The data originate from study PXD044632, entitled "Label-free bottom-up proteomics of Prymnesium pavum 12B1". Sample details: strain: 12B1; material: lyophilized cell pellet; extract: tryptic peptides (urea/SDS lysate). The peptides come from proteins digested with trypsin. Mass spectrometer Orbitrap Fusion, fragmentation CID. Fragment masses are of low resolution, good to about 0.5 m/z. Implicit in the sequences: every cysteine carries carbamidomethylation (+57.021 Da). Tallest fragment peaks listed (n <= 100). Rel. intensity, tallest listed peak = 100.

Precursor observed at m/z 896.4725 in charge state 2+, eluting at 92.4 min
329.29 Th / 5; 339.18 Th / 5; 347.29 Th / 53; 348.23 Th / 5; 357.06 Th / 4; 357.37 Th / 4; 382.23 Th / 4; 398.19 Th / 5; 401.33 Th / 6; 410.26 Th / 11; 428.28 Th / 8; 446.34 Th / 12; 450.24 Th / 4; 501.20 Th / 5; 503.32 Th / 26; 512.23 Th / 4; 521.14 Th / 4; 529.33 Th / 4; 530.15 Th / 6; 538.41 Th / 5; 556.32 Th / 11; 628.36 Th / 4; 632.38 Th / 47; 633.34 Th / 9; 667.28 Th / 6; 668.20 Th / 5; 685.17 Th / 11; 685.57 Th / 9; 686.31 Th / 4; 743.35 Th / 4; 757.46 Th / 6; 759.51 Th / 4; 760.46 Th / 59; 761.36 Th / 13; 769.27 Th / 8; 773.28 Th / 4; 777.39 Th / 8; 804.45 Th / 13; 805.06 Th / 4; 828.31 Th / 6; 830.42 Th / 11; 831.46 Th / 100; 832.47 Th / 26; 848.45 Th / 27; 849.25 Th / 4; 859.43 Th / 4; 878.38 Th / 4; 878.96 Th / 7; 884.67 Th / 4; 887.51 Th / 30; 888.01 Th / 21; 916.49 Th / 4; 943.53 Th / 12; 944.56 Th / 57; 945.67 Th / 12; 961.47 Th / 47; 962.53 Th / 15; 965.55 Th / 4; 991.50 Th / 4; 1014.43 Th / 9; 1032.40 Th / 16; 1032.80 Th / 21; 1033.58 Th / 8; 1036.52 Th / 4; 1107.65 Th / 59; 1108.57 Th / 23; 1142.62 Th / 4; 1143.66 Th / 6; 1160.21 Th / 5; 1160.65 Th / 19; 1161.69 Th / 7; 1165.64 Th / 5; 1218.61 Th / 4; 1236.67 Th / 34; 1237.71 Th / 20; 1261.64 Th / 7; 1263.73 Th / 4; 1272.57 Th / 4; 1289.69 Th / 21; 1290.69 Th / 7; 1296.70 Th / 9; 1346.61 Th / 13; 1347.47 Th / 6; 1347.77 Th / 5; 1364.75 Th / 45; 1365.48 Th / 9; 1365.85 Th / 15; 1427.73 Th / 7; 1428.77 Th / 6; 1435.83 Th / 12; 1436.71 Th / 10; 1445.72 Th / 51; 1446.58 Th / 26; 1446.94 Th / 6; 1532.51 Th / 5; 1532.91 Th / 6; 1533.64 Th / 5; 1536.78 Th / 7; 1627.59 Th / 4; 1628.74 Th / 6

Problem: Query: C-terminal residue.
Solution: Lysine (K).

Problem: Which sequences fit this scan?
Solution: AIATAQEYLAQEGVSLK
Reliability: 0.99

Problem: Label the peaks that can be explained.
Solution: y_3 (347.29) | y_4 (446.34) | y_5 (503.32) | y_6 (632.38) | y_7 (760.46) | y_8 (831.46) | y_9 (944.56) | y_10 (1107.65) | y_11 (1236.67) | y_12 (1364.75) | y_13 (1435.83) | y_14 (1536.78) | y_15^2 (804.45) | b_4 (357.37) | b_6 (556.32) | b_7 (685.57) | b_8 (848.45) | b_9 (961.47) | b_11 (1160.65) | b_12 (1289.69) | b_13 (1346.61) | b_14 (1445.72) | b_15 (1532.91) | y_7-NH3 (743.35) | y_11-H2O (1218.61) | b_4-H2O (339.18) | b_5-H2O (410.26) | b_6-H2O (538.41) | b_7-H2O (667.28) | b_8-H2O (830.42) | b_9-H2O (943.53) | b_11-H2O (1142.62) | b_11-NH3 (1143.66) | b_12-NH3 (1272.57) | b_14-H2O (1427.73) | b_16-NH3 (1628.74) | a_12 (1261.64) | precursor-H2O^2 (887.51) | y_6 13C (633.34) | y_7 13C (761.36) | y_8 13C (832.47) | y_9 13C (945.67) | b_9 13C (962.53) | y_10 13C (1108.57) | b_11 13C (1161.69) | y_11 13C (1237.71) | b_12 13C (1290.69) | b_13 13C (1347.47) | y_13 13C (1436.71) | b_14 13C (1446.58)

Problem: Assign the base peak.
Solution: m/z 831.46 is y_8: the last 8 residues (AQEGVSLK), charge 1+.

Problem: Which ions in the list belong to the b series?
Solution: b4, b6, b7, b8, b9, b11, b12, b13, b14 and b15.

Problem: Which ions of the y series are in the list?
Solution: y3, y4, y5, y6, y7, y8, y9, y10, y11, y12, y13, y14 and y15.